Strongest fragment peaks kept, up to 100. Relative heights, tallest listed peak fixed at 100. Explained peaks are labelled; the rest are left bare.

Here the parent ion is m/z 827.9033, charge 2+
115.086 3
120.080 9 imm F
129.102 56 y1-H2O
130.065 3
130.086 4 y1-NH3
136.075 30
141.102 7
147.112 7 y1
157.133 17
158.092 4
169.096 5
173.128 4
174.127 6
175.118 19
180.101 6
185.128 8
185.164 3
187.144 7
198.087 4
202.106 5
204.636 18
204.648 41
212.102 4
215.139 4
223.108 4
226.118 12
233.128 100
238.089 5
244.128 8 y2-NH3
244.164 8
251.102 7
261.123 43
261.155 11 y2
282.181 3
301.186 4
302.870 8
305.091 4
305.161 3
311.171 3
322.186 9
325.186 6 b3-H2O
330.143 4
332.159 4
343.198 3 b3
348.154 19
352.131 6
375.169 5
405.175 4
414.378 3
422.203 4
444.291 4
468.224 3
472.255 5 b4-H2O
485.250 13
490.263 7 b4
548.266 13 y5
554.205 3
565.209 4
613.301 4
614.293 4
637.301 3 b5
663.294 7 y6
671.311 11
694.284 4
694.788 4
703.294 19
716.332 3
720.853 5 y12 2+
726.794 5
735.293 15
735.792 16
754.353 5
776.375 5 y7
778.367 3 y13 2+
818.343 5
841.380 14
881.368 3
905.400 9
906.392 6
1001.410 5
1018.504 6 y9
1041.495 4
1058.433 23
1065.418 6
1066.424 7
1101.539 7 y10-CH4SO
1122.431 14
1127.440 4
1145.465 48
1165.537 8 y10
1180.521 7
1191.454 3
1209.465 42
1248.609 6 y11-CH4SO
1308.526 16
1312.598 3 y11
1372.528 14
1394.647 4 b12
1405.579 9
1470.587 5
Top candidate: VDKFM(ox)IELDGTENK (fairly confident)
PTMs: oxidation on M5
Elemental formula: C71H115N17O26S
Calculated mass: 1653.7920 Da
Error: +0.0 ppm
Intensity explained: 19%
Bonds covered: 10 of 13
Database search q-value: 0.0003
Organism: Mus musculus
Neutral mass: 1653.792 Da

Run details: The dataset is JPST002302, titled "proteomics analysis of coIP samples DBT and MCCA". Taxonomy: Mus musculus. The sample: genotype: wild type; treatment: IgG control pull-down. The digesting enzyme was trypsin. Instrument: Q Exactive, HCD.